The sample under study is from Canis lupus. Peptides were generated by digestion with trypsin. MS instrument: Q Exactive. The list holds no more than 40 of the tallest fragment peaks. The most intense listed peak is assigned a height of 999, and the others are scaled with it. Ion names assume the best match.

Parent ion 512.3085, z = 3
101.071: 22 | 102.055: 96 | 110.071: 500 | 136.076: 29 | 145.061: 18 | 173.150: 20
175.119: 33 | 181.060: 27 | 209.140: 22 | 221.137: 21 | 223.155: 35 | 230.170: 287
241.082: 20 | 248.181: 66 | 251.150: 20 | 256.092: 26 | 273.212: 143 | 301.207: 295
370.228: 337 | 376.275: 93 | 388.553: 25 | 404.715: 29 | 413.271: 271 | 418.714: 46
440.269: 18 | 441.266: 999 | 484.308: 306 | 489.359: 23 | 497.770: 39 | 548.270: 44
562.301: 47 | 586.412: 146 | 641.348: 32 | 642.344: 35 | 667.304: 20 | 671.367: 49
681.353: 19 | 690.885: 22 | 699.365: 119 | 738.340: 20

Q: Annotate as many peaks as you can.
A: 376.28: y1 +K(+229.16) | 489.36: y2 +L | 586.41: y3 +P | 562.30: b4 | 699.37: b5 +H | 418.71: b6 2+ +H | 681.35: b5-H2O | 671.37: a5 | 110.07: imm(H) | 230.17: cleaved tag

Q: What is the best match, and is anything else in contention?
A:
  (+229.16)-GSTSHHLPLK(+229.16), very high, 99%